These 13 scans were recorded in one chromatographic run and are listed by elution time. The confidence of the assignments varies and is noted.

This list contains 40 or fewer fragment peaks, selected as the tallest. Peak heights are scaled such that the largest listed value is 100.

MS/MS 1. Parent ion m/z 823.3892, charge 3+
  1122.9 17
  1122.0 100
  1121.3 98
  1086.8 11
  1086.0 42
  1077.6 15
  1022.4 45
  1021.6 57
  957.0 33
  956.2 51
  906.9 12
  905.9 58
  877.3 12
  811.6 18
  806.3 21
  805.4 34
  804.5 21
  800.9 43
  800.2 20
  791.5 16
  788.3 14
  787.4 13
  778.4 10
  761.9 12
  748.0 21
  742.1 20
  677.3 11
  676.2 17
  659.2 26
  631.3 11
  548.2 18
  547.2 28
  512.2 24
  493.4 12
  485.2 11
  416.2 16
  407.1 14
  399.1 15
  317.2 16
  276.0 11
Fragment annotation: [(493.4, "y8²⁺"), (877.3, "y14²⁺"), (905.9, "y15²⁺ +G"), (956.2, "y16²⁺ +T"), (1021.6, "y17²⁺ +M"), (1086.0, "y18²⁺ +Q"), (1121.3, "y19²⁺ +A"), (788.3, "a8")]
Ranking:
  ILAQMTGTEYMQ[+0.9840]DPDEEALRR (long shot)
  ILAQ[+0.9840]MTGTEYMQDPDEEALRR (long shot)
  ILAQMTGTEYMQDPDEEALRR with an M+1 precursor (long shot)

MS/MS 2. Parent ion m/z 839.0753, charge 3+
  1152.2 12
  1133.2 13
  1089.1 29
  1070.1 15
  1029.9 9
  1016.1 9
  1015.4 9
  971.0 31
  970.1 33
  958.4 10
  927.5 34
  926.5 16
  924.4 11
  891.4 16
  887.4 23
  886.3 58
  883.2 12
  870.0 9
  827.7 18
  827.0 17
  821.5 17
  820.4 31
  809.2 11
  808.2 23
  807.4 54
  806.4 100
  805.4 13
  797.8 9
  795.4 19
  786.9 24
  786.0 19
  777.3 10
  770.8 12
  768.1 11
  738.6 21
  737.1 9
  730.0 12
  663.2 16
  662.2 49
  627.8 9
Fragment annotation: [(662.2, "y5"), (777.3, "y6 +D"), (737.1, "y12²⁺"), (805.4, "y13²⁺ +H"), (926.5, "y15²⁺ +EL"), (970.1, "y16²⁺ +S"), (1070.1, "y18²⁺ +SL"), (870.0, "b16²⁺"), (927.5, "b17²⁺ +D"), (820.4, "b15²⁺ or y21³⁺"), (663.2, "y5+i")]
Ranking:
  GTFASLSELHCDKLHVDPENFR (very likely)
Elemental formula: C110H167N31O35S | Mass error: +3.1 ppm

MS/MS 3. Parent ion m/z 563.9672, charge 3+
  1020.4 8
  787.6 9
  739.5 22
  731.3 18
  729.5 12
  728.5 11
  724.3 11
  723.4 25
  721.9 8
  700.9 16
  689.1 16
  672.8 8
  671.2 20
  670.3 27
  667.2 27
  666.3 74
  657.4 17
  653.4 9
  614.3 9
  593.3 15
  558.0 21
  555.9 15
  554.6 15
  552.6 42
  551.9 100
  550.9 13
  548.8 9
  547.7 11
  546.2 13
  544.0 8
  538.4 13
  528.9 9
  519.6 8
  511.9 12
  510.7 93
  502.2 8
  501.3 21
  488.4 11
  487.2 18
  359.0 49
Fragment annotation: none
Ranking: unknown

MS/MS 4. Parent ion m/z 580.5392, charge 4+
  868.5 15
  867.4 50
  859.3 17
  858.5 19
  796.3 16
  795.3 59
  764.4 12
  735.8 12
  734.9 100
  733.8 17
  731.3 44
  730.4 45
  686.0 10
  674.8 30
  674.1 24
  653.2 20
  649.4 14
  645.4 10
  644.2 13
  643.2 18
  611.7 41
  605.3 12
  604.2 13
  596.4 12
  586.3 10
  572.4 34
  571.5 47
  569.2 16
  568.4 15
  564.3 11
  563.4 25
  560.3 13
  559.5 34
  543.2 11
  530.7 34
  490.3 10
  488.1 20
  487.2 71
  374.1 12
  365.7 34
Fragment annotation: [(374.1, "y3 +NLK"), (487.2, "y4 +I"), (586.3, "y5 +V"), (643.2, "y6 +G"), (730.4, "y7 +S"), (365.7, "y7²⁺"), (795.3, "b13²⁺"), (530.7, "b13³⁺"), (867.4, "b15²⁺ +SG"), (611.7, "b16³⁺ +V"), (858.5, "b15-H2O²⁺"), (674.1, "b6 or b11²⁺"), (488.1, "y4+i")]
Ranking:
  TREGN[+0.9840]DLYHEMIESGVINLK (long shot)
  TR[+0.9840]EGNDLYHEMIESGVINLK (long shot)

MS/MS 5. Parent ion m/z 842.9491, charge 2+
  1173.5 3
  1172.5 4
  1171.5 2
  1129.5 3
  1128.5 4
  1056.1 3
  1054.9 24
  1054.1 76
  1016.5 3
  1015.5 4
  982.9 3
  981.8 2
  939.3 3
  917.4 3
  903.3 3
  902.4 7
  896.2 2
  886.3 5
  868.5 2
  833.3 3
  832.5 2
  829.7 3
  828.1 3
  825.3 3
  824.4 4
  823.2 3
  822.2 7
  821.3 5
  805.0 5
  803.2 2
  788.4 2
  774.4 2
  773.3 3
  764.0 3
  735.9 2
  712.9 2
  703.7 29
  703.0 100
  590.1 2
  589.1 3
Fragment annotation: none
Ranking: unknown

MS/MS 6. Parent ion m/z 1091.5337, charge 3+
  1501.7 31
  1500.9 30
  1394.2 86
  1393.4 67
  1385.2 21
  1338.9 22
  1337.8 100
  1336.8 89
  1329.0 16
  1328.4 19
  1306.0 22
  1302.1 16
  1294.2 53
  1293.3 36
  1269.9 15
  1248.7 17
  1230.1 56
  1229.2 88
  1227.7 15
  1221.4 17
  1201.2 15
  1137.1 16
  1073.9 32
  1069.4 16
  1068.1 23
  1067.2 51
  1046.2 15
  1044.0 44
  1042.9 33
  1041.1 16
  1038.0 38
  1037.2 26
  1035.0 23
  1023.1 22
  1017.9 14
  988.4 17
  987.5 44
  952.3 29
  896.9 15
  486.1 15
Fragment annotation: [(952.3, "y17²⁺"), (1038.0, "y19²⁺ +VA"), (1201.2, "y22²⁺ +DLV"), (1393.4, "y26²⁺"), (1044.0, "y29³⁺ +QSQ"), (486.1, "b5"), (1042.9, "b21²⁺"), (1069.4, "y9-H2O"), (1328.4, "y25-H2O²⁺")]
Ranking:
  AAQSQLSQGDLVVAIDGVN[+0.9840]TDTM[+15.9949]THLEAQNK with an M+1 precursor (long shot)
  AAQSQLSQ[+0.9840]GDLVVAIDGVNTDTM[+15.9949]THLEAQNK with an M+1 precursor (long shot)
  AAQSQLSQGDLVVAIDGVN[+0.9840]TDTM[+15.9949]THLEAQN[+0.9840]K (long shot)
  AAQSQLSQGDLVVAIDGVNTDTM[+15.9949]THLEAQ[+0.9840]N[+0.9840]K (long shot)

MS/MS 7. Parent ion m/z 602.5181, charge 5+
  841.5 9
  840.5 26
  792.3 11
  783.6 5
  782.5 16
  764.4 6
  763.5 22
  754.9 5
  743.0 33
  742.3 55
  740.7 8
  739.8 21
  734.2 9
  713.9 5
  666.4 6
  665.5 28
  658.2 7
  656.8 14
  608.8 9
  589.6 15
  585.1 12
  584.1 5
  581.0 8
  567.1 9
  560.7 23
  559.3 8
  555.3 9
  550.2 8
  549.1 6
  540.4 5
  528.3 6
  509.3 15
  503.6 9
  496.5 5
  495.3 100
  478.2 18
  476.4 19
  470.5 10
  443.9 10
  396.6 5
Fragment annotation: [(478.2, "y10²⁺"), (742.3, "y15²⁺"), (495.3, "y15³⁺"), (840.5, "y17²⁺ +PV"), (560.7, "y17³⁺"), (550.2, "b5"), (559.3, "b11²⁺"), (608.8, "b12²⁺ +V"), (665.5, "b13²⁺ +L"), (713.9, "b14²⁺ +P"), (763.5, "b15²⁺ +V"), (509.3, "y5-NH3"), (792.3, "b8 or y16²⁺")]
Ranking:
  HIADLAGNPDLVLPVPAFNVIN[+0.9840]GGSHAGNK (toss-up)
  HIADLAGNPDLVLPVPAFN[+0.9840]VINGGSHAGNK (long shot)
  HIADLAGNPDLVLPVPAFNVINGGSHAGN[+0.9840]K (long shot)

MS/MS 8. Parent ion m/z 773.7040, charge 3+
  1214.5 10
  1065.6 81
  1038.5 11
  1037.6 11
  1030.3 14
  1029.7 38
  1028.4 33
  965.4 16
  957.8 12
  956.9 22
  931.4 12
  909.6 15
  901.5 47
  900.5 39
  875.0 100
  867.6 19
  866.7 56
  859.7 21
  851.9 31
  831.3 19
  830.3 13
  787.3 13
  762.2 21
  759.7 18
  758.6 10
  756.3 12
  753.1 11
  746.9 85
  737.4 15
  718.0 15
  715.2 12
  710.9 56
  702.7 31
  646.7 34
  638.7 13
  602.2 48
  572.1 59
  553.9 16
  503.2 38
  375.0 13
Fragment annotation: [(375.0, "y3 +EAR"), (503.2, "y4 +Q"), (830.3, "y14²⁺"), (1038.5, "y18²⁺"), (572.1, "b5"), (787.3, "b7 +SQ"), (900.5, "b8 +I"), (1028.4, "b9 +Q"), (1214.5, "b11 +GE"), (851.9, "b15²⁺")]
Ranking:
  LETDISQIQGEMEDIIQEAR with an M+1 precursor (toss-up)
  LETDISQIQGEMEDIIQ[+0.9840]EAR (long shot)
  LETDISQIQ[+0.9840]GEMEDIIQEAR (long shot)

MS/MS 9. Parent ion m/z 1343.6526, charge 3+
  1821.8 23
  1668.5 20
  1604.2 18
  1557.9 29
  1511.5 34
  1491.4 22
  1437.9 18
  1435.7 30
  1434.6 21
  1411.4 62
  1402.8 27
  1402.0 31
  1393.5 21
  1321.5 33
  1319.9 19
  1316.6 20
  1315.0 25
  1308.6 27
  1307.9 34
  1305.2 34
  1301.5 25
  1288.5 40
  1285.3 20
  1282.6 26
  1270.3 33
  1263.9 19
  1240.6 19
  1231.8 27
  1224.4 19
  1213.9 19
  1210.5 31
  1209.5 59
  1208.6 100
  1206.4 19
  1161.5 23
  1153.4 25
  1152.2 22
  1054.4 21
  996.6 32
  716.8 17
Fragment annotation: [(996.6, "y9"), (1208.6, "y11 +PD"), (1321.5, "y12 +L"), (1491.4, "y27²⁺"), (1604.2, "y29²⁺ +IL"), (1161.5, "b11"), (1411.4, "b26²⁺"), (1434.6, "y13 or y26²⁺"), (1209.5, "y11+i")]
Ranking:
  AYSGSQIDILIDQGKDDEFLSNGQLLPDNFIAACTEK (toss-up)

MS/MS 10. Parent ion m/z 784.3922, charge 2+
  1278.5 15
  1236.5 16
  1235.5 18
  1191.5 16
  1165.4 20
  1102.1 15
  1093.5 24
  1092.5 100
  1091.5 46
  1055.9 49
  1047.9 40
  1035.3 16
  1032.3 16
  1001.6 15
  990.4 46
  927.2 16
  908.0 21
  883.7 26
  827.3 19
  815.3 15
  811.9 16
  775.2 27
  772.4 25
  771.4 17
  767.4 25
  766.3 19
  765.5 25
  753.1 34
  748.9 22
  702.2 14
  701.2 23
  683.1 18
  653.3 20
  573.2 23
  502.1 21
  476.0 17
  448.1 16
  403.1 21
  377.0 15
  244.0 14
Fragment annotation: [(403.1, "y3 +LDR"), (502.1, "y4 +V"), (573.2, "y5 +A"), (702.2, "y6 +Q[+0.9840]"), (815.3, "y7 +I"), (1035.3, "y9 +GY"), (1092.5, "y10 +G"), (1191.5, "y11 +V"), (653.3, "y12²⁺ +N"), (377.0, "b3 +DFN"), (476.0, "b4 +V"), (753.1, "b7 +GGY"), (1165.4, "b11"), (1278.5, "b12 +L"), (448.1, "a4"), (775.2, "prec-H2O²⁺"), (1093.5, "y10+i")]
Ranking:
  DFNVGGYIQ[+0.9840]AVLDR (very likely)
Elemental formula: C70H106N18O23 | Mass error: +1.3 ppm

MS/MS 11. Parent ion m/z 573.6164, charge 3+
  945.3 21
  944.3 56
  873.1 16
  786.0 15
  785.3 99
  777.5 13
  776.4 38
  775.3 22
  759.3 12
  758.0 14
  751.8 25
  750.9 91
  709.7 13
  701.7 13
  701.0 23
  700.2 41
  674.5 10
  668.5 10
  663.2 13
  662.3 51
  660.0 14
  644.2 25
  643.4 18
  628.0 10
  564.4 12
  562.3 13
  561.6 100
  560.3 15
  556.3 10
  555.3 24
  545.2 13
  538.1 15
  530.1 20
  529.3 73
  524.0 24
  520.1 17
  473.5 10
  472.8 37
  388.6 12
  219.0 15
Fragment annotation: [(219.0, "y2 +SL"), (662.3, "y6"), (775.3, "y7 +L"), (944.3, "b9"), (472.8, "b9²⁺"), (529.3, "b10²⁺ +L"), (700.2, "b13²⁺ +NDI"), (750.9, "b14²⁺ +T"), (785.3, "b15-H2O²⁺"), (644.2, "y6-H2O or b12²⁺"), (663.2, "y6+i"), (945.3, "b9+i")]
Ranking:
  AISEELDN[+0.9840]ALNDITSL (likely)

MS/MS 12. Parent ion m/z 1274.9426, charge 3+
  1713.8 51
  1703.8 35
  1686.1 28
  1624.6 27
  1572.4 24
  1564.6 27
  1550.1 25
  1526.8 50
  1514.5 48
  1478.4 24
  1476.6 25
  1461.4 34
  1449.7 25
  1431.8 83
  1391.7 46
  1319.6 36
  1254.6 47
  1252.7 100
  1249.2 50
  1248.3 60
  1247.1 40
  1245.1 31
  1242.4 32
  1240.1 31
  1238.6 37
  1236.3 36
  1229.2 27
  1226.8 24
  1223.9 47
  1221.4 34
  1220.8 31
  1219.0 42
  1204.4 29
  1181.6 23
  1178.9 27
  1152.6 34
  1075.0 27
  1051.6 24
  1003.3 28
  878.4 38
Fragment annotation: [(878.4, "y8"), (1449.7, "y12"), (1252.7, "b22²⁺"), (1204.4, "y31³⁺ or y10")]
Ranking:
  NPWPNVDAHSGVLLQYYGMTEMNYYTVLFGVSR with an M+1 precursor (long shot)
  NPWPNVDAHSGVLLQYYGMTEMN[+0.9840]YYTVLFGVSR (long shot)

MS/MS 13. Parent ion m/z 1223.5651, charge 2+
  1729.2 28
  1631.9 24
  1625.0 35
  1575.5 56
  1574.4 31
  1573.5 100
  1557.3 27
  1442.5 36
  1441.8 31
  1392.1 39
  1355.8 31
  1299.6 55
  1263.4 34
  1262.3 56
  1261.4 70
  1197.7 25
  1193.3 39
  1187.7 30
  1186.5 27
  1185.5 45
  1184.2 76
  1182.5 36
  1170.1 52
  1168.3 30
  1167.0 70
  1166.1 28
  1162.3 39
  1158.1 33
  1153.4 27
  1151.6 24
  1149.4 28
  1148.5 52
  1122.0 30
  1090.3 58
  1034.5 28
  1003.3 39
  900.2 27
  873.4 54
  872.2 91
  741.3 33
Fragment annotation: [(872.2, "y8"), (1003.3, "y9 +M"), (1261.4, "y11 +EE"), (1442.5, "b12"), (1573.5, "b13 +M"), (741.3, "a6"), (873.4, "y8+i"), (1262.3, "y11+i"), (1574.4, "b13+i")]
Ranking:
  DIETFYNTTVEEMPMNVADLI with an M+1 precursor (long shot)

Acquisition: Enzyme: trypsin. Fragmented using CID. Fragment masses are of low resolution, good to about 0.5 m/z.